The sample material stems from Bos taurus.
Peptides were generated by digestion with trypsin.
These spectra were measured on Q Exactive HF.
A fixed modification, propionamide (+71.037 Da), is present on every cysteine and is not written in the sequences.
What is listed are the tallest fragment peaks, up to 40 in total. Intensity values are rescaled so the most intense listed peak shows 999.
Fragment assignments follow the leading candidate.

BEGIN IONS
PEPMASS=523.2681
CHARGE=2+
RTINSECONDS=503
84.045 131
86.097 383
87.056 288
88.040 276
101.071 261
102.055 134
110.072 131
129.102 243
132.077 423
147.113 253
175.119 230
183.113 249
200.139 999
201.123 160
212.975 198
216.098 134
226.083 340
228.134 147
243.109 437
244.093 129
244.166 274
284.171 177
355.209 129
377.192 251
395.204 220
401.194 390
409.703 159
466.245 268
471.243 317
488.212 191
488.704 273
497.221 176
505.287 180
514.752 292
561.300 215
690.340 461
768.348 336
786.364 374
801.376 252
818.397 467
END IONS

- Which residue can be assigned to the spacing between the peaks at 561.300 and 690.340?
  That is a gap of 129.040, so it matches glutamate (E) (residue mass 129.043).

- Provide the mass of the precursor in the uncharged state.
  1044.522 Da, obtained as 2 × (m/z − 1.00728).

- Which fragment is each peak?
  [(84.05, "imm E-H2O"), (86.10, "imm L/I"), (87.06, "a1"), (101.07, "imm Q"), (102.06, "imm E"), (175.12, "y1"), (200.14, "a2"), (228.13, "b2"), (401.19, "y6-NH3++"), (409.70, "y6++"), (466.25, "y7++"), (514.75, "prec-NH3++"), (561.30, "y4"), (690.34, "y5"), (801.38, "y6-NH3"), (818.40, "y6")]

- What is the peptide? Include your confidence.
  NLQEEKER [0.99]

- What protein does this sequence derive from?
  FAS-associated factor 2 (FAF2, Q2HJD0), residues 338 to 345.

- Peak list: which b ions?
  b2.

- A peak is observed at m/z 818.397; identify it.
  Ion: y6. m/z: 818.397. Corresponds to the last 6 residues (QEEKER), charge 1+.

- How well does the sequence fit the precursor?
  With a calculated m/z of 523.2673, the error comes to +1.6 ppm.